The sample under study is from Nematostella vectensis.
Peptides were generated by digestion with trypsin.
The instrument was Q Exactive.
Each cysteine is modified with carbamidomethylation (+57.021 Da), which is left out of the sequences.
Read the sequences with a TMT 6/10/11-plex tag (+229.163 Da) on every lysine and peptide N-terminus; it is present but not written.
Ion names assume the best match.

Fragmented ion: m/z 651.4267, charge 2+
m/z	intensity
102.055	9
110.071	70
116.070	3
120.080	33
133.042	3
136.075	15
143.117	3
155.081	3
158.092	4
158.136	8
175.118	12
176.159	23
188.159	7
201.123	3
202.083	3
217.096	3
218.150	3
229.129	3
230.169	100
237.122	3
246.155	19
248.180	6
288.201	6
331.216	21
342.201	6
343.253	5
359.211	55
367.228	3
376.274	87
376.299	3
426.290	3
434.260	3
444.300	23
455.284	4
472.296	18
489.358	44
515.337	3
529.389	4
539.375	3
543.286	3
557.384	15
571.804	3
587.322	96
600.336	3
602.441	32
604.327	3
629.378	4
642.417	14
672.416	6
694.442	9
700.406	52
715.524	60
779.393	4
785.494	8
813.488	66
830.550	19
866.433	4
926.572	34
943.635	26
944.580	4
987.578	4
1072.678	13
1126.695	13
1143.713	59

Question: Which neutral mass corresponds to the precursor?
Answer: In daltons, 1300.839, from (m/z − 1.00728) × 2.

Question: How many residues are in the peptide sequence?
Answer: The peptide is 7 residues long.

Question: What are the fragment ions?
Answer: 376.274 (y1) | 489.358 (y2) | 602.441 (y3) | 715.524 (y4) | 830.550 (y5) | 943.635 (y6) | 359.211 (b1) | 472.296 (b2) | 587.322 (b3) | 700.406 (b4) | 813.488 (b5) | 926.572 (b6) | 331.216 (a1) | 444.300 (a2) | 785.494 (a5) | 642.417 (prec-H2O(2+)) | 342.201 (internal-LDL) | 455.284 (internal-LDLL) | 102.055 (imm. E) | 230.169 (cleaved tag)

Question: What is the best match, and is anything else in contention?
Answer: ELDLLIK
Estimated confidence: 99%
Competing matches: n/a